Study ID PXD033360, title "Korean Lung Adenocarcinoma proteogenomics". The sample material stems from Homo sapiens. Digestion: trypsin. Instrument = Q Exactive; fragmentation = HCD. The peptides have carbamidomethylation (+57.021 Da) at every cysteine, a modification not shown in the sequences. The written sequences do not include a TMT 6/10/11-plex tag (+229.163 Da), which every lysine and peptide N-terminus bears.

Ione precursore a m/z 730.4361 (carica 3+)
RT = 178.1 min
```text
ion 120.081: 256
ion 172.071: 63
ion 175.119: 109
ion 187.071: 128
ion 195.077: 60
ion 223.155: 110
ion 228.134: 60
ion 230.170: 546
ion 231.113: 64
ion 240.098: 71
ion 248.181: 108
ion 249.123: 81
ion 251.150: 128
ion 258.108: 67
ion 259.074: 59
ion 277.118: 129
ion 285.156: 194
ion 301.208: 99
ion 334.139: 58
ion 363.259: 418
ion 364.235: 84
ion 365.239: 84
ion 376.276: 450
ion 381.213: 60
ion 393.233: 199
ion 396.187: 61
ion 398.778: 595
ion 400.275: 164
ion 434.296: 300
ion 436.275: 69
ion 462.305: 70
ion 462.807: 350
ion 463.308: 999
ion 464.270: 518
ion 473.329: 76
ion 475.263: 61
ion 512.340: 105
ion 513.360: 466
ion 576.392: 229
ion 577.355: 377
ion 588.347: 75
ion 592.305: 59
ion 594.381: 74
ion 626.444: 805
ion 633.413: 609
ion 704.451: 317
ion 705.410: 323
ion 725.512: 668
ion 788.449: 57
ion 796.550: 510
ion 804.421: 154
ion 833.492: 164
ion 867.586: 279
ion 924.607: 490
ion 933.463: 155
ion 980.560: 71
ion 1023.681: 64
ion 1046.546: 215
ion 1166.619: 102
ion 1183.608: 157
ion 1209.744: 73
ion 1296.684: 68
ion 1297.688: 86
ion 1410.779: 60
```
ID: AVLIVAAGVGEFEAGISK
Confidence: 99%
Other contenders: n/a
Modifications: only the fixed ones | Calculated monoisotopic mass: 2188.2873 Da | Mass error: -0.4 ppm | Intensity explained: 60% | Backbone bonds with an ion: 16 of 17 | Residues the ladder does not order: G10-E11
Interpreted peaks:
120.08 imm(F)
187.07 GE internal
223.16 y2-H2O^2
228.13 AGV internal
230.17 tag ion
240.10 EAG-H2O internal
249.12 EF-CO internal
258.11 EAG internal
277.12 EF internal
285.16 AGVG internal
301.21 b1
334.14 GEF internal
376.28 y1
400.28 b2
463.31 y2
513.36 b3
576.39 y3
626.44 b4
633.41 y4
704.45 y5
725.51 b5
796.55 b6
833.49 y6
867.59 b7
924.61 b8
980.56 y7
1023.68 b9
1166.62 y9
1209.74 b11